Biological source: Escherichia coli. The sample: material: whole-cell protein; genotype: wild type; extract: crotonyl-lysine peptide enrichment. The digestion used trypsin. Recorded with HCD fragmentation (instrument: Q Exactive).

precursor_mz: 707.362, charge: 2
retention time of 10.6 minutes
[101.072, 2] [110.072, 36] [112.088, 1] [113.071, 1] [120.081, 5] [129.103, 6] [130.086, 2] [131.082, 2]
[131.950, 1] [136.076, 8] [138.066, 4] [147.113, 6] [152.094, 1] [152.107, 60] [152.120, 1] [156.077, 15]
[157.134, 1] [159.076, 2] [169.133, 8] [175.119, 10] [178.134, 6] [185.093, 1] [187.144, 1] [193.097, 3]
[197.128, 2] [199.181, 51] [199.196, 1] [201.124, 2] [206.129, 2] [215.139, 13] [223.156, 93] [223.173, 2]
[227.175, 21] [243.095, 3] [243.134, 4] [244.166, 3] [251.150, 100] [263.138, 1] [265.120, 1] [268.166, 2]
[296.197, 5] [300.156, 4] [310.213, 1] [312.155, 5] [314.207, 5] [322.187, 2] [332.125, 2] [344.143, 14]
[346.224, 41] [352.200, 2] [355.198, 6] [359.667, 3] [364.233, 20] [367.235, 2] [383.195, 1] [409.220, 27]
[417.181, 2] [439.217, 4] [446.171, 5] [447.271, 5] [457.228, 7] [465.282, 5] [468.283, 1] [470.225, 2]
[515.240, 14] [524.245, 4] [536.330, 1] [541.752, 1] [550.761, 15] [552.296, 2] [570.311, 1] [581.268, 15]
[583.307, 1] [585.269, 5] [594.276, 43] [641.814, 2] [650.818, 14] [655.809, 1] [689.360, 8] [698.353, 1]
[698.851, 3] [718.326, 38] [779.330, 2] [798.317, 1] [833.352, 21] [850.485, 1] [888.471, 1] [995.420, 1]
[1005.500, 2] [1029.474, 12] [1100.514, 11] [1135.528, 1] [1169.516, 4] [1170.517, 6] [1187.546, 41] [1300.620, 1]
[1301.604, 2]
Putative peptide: IISAK(cr)DHGDSFR - secure, 99%
Formula: C62H96N18O20; Bonds covered: 11 of 11; Organism: Escherichia coli; Precursor neutral mass: 1412.709 Da; Residues whose order the peaks leave open: none
Interpreted peaks:
H immonium: 110.072
R-NH3 immonium: 112.088
F immonium: 120.081
internal-SA-CO: 131.082
internal-SA: 159.076
y1: 175.119
a2: 199.181
internal-IS: 201.124
b2: 227.175
internal-AK(cr): 268.166
b3-H2O: 296.197
internal-K(cr)D: 312.155
b3: 314.207
y2: 322.187
internal-SAK(cr): 355.198
y6(2+): 359.667
b4-H2O: 367.235
internal-AK(cr)D: 383.195
y3: 409.220
y7(2+): 417.181
internal-ISAK(cr): 468.283
internal-SAK(cr)D: 470.225
y8(2+): 515.240
y4: 524.245
y9-H2O(2+): 541.752
y9(2+): 550.761
y5: 581.268
y10-H2O(2+): 585.269
y10(2+): 594.276
y11-H2O(2+): 641.814
y11(2+): 650.818
p-H2O(2+): 698.353
p-NH3(2+): 698.851
y6: 718.326
y7: 833.352
b9: 1005.500
y8: 1029.474
y9: 1100.514
y10-NH3: 1170.517
y10: 1187.546
y11: 1300.620